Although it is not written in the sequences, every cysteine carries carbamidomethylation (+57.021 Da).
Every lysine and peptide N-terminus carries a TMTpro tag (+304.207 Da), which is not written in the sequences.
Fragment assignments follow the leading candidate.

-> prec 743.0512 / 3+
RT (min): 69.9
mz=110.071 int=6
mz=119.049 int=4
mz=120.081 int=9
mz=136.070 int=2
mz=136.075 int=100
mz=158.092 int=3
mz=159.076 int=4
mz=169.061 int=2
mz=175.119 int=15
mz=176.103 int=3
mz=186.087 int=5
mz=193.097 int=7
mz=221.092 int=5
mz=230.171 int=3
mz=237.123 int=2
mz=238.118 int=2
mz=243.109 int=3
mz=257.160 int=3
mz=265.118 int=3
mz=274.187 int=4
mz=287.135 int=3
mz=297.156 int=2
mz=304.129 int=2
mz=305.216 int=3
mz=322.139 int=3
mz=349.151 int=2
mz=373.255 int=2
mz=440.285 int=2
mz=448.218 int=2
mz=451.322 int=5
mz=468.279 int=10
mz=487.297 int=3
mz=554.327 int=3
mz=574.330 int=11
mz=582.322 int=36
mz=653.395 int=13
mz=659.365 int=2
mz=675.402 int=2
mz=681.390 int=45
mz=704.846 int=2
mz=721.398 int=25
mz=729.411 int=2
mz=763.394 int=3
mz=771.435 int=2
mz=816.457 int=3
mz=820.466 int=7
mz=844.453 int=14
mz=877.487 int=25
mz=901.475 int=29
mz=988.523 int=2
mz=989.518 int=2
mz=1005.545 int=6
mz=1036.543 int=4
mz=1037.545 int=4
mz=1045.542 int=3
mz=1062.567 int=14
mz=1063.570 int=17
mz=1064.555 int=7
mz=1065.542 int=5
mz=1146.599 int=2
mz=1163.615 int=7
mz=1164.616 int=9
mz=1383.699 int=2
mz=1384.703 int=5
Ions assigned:
175.119	y1
274.187	y2
373.255	y3
487.297	y4
574.330	y5
721.398	y6
820.466	y7
877.487	y8
1005.545	y9
1062.567	y10
1163.615	y11
1383.699	y13
468.279	b1
582.322	b2
681.390	b3
844.453	b4
901.475	b5
158.092	y1-NH3
257.160	y2-NH3
988.523	y9-NH3
1045.542	y10-NH3
1146.599	y11-NH3
440.285	a1
554.327	a2
653.395	a3
816.457	a4
159.076	int. TG
186.087	int. GQ
193.097	int. YG-CO
221.092	int. YG
237.123	int. YT-CO
243.109	int. GQG
265.118	int. YT
287.135	int. TGQ
304.129	int. GYT-H2O
322.139	int. GYT
349.151	int. FSN
448.218	int. VFSN
120.081	Imm-F
136.075	Imm-Y
305.216	tag ion
989.518	y9-NH3 13C
1063.570	y10 13C
1164.616	y11 13C
Best hit: YNVYGYTGQGVFSNVVR (99%)
Mods: only the fixed ones
Precursor error: -3.4 ppm
Explained intensity: 88%
Cleavages seen: 16 of 16
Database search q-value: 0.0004
Organism: Homo sapiens
Order not fixed by the main ion series: none

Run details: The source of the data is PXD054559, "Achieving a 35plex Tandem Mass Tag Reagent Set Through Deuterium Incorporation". Species sampled: Homo sapiens. The sample: material: cells. Enzyme used for proteolysis: trypsin. Fragmentation method: HCD.